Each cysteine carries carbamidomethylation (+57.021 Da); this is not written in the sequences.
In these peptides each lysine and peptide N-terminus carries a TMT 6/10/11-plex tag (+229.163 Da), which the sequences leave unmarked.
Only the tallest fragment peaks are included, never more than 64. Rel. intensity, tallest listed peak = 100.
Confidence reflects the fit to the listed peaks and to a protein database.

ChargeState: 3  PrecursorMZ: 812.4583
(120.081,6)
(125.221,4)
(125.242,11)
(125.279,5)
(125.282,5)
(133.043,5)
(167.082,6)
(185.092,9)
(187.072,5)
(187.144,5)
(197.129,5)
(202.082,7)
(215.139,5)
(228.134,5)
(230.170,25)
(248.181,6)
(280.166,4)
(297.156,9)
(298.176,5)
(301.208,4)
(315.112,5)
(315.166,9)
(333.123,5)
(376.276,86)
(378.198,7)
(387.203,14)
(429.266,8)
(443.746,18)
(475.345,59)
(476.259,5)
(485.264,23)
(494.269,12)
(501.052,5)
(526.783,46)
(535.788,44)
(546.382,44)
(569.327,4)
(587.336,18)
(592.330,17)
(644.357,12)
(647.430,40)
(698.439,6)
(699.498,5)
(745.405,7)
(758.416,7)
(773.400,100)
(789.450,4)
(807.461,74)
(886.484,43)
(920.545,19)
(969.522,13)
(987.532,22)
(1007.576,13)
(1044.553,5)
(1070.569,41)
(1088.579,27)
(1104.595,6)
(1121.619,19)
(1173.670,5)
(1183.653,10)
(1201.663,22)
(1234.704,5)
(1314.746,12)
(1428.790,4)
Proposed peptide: AQGTGELTTLLNSICTAVK
Chance of being right: 99%
PTMs: only the fixed ones; Molecular formula: C99[13C]8H185N25[15N]2O34S; Theoretical neutral mass: 2434.3507 Da; Explained intensity: 75%; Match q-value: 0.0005; Order not shown by the fragments: G3-T4
What each peak is: C(cam) immonium (133.04), GE internal (187.07), LT-28 internal (187.14), LT-18 internal (197.13), NS internal (202.08), LT internal (215.14), LN internal (228.13), tag ion (230.17), LNS-18 internal (297.16), b1 (301.21), CTA-18 internal (315.11), LNS internal (315.17), CTA internal (333.12), y1 (376.28), b2 (429.27), y2 (475.35), y3 (546.38), b4-18 (569.33), b4 (587.34), b5 (644.36), y4 (647.43), a6 (745.41), b6 (773.40), y5-18 (789.45), y5 (807.46), b7 (886.48), y6 (920.55), b8-18 (969.52), b8 (987.53), y7 (1007.58), b9-18 (1070.57), b9 (1088.58), y8-17 (1104.60), y8 (1121.62), a10 (1173.67), b10-18 (1183.65), b10 (1201.66), y9 (1234.70), b11 (1314.75), b12 (1428.79)

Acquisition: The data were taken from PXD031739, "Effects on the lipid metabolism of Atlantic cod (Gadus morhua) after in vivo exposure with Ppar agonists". Taxon: Gadus morhua. Experimental condition: material: liver. Digestion enzyme: trypsin. Fragmentation by HCD; spectra measured on Q Exactive.